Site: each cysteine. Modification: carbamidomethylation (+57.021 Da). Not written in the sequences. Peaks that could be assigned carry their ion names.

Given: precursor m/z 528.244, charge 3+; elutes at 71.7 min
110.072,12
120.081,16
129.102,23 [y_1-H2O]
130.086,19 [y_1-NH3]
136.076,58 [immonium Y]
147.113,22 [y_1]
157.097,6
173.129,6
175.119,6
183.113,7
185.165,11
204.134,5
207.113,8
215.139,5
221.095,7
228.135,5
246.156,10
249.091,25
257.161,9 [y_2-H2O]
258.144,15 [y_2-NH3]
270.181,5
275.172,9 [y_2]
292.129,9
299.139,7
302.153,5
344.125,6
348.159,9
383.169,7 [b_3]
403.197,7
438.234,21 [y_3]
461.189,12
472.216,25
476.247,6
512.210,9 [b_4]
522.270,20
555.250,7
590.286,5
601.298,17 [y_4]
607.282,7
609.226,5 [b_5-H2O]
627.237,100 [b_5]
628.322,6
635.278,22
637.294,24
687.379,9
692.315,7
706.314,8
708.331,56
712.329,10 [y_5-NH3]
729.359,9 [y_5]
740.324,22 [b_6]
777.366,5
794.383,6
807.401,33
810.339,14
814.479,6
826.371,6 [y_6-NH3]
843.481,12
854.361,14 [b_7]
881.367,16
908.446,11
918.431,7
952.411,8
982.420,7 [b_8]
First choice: (-17.03)-QRDEDLNQYYQK (confidence 99%)
Modified residues: cyclisation to pyroglutamate on the N-terminus
Calculated monoisotopic mass: 1581.7059 Da
Bonds covered: 9 of 11
Observed mass: 1581.710 Da
Residues the ladder does not order: Q1-D3
Another precursor seems to contribute: M(+15.99)TVADFEAR (2+), giving 175.119 y_1, 246.156 y_2, 249.091 b_2, 348.159 b_3, 522.270 y_4, 637.294 y_5, 708.331 y_6, 807.401 y_7, 810.339 b_7, 881.367 b_8, 908.446 y_8

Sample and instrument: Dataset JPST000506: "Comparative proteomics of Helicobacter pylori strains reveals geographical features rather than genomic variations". The sample: organism: Helicobacter pylori. Digest: trypsin.